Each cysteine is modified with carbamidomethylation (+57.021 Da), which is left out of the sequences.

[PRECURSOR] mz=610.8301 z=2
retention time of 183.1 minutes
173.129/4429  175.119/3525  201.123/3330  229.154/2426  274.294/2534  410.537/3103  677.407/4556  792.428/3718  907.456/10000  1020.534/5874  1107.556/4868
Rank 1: LSLDDFEIIR
Confidence in the match: 0.99
Calculated mass: 1219.6449 Da
Error: +0.6 ppm
Share of listed intensity explained: 83%
Backbone bonds with an ion: 6 of 9
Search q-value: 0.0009
Observed mass: 1219.646 Da
Annotation: 173.129: a2, 175.119: y1, 201.123: b2, 677.407: y5, 792.428: y6, 907.456: y7, 1020.534: y8, 1107.556: y9

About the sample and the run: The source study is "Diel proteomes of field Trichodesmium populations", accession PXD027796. Hand-picked colonies rinsed in filtered seawater, collected on 0.2 µm filters and flash frozen; SDS protein extraction, tube-gel trypsin digestion; 4 h C18 nanoLC gradient on a Q Exactive HF, MS1 m/z 380-1280, data-dependent acquisition. The peptides result from digestion with trypsin. Measured on Q Exactive HF.